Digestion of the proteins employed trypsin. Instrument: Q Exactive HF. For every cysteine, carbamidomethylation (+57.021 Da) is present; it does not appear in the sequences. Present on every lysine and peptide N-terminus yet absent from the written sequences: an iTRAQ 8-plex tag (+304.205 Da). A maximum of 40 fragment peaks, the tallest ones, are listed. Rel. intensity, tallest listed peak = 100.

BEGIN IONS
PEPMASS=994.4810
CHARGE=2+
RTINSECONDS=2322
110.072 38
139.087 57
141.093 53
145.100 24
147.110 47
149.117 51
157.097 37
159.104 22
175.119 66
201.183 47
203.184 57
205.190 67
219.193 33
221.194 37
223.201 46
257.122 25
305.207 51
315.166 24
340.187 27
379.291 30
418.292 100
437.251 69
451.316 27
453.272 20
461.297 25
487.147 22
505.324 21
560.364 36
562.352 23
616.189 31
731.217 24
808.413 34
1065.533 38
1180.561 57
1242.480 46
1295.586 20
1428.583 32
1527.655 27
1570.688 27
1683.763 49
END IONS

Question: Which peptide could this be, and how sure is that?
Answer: LSGMN(deam)DLNQGTDYVR
Posterior probability: 0.99

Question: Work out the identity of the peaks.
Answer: 175.119 [y1] | 418.292 [b1] | 437.251 [y3] | 505.324 [b2] | 562.352 [b3] | 808.413 [b5] | 1065.533 [y9] | 1180.561 [y10] | 1295.586 [y11] | 1570.688 [y14]

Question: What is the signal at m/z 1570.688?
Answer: Peak m/z 1570.688 -> y14: the last 14 residues (SGMNDLNQGTDYVR), charge 1+.

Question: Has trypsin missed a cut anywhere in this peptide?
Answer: It has none.

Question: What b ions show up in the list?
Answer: b1, b2, b3 and b5.

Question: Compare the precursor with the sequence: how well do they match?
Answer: The m/z should be 994.4885 in theory, so the error is -7.5 ppm.